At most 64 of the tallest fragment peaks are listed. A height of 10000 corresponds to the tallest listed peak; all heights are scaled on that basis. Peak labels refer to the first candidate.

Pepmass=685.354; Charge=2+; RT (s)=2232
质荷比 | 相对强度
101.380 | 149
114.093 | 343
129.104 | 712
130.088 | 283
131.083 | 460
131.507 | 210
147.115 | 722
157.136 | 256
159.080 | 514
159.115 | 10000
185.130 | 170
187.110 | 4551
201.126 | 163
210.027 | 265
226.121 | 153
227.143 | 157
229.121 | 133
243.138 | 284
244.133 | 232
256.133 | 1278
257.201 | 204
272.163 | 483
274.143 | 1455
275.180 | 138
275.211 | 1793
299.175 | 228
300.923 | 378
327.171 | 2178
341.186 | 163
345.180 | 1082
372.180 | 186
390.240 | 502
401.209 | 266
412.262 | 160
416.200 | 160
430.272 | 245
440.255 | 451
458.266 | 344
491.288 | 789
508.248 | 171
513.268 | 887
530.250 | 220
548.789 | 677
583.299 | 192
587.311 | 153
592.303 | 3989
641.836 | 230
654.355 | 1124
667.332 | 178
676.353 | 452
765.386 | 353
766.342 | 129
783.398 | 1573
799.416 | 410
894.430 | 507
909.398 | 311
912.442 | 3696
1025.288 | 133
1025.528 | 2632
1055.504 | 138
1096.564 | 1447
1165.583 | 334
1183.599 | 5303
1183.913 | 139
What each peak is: y1-H2O 129.104, y1-NH3 130.088, y1 147.115, int. AL-CO 157.136, a2 159.115, int. AL 185.130, b2 187.110, int. LE 243.138, int. DK 244.133, b3-H2O 256.133, y2-H2O 257.201, int. SAL 272.163, b3 274.143, y2 275.211, b4-H2O 327.171, b4 345.180, int. LEE 372.180, y3 390.240, int. SALE 401.209, a5 430.272, b5-H2O 440.255, b5 458.266, y4 491.288, int. YTDK 508.248, y8^2 513.268, y9^2 548.789, y10-H2O^2 583.299, b6 587.311, y10^2 592.303, y11^2 641.836, y5 654.355, p-H2O^2 676.353, y6-H2O 765.386, y6 783.398, y7-H2O 894.430, y7 912.442, y8 1025.528, y9 1096.564, y10-H2O 1165.583, y10 1183.599
Peptide call: SVSALEEYTDKK 99%
PTMs: none
Chemical formula: C59H96N14O23
Cleavages seen: 11 of 11
From protein: dextransucrase (KIJ07_01180, A0ABS7V231)
Residues: 1836-1847
Stretches of unproven order: none

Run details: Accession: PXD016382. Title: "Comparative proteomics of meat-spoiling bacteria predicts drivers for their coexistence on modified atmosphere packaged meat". Conditions of this sample: material: bacterial cells; medium: meat simulation medium; time: exponential growth phase. Digested with trypsin. The peptide ions were fragmented by HCD; the mass spectrometer was Q Exactive HF-X.